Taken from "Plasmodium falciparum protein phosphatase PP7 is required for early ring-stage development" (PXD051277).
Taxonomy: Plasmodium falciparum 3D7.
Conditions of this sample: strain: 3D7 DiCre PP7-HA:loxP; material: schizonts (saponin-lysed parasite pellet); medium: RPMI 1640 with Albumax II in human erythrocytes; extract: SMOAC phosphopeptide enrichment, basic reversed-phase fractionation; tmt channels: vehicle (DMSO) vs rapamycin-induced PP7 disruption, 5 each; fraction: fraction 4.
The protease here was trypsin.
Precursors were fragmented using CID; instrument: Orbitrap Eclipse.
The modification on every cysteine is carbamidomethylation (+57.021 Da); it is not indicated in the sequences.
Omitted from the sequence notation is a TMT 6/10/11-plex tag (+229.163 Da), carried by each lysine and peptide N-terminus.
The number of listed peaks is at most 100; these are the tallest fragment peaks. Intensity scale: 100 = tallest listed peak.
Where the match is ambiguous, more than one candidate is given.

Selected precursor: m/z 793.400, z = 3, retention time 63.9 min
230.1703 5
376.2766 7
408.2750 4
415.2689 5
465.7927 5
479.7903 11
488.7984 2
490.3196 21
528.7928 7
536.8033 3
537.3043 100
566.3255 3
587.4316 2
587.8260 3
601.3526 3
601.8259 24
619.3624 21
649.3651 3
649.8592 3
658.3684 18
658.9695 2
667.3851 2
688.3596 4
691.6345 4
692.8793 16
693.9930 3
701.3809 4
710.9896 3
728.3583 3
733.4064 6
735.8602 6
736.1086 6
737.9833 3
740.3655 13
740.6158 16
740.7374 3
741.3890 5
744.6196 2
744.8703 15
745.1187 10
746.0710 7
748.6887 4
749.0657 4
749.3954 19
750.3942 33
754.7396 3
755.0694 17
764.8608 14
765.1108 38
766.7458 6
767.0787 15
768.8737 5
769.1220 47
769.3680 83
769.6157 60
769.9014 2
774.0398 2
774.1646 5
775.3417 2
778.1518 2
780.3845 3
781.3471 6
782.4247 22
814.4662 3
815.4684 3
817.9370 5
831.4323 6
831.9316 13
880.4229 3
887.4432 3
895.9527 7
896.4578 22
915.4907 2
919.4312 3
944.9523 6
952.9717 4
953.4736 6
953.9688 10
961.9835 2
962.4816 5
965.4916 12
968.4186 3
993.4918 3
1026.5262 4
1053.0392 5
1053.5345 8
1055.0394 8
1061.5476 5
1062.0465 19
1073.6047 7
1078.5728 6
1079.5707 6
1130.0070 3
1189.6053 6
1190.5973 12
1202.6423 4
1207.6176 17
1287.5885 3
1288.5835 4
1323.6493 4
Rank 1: KQNEDEIS(ph)NYENK
Est. probability: 99%
Other possibilities: none found
Modifications: phosphorylation on S8
Calculated mass: 2377.1771 Da
Backbone bonds with an ion: 10 of 12
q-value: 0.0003
Protein's organism: Plasmodium falciparum
Order taken from the database: Q2-N3, S8-N9
Ion assignments:
b5(2+) 537.3043
b6(2+) 601.8259
y4 782.4247
y3 619.3624
y2 490.3196
b7(2+) 658.3684
y8-H3PO4 1207.6176
b8-H3PO4(2+) 692.8793
y6-H3PO4 965.4916
b4(2+) 479.7903
b12-H3PO4(2+) 13C2 953.9688
b11-H3PO4(2+) 895.9527
y1 376.2766
b5 1073.6047
b5-NH3(2+) 528.7928
y7-H3PO4 13C 1079.5707
b10-H3PO4(2+) 831.4323
y7-H3PO4 1078.5728
b12-H3PO4(2+) 13C 953.4736
parent(2+) 1189.6053
tag ion 230.1703
b3(2+) 415.2689
b6 1202.6423
b12-H3PO4(2+) 952.9717
b7-NH3(2+) 649.8592
b7-H2O(2+) 649.3651
b10(2+) 880.4229
y8-H2O 1287.5885
y3-H2O 601.3526
b1 587.4316
y10(2+) 775.3417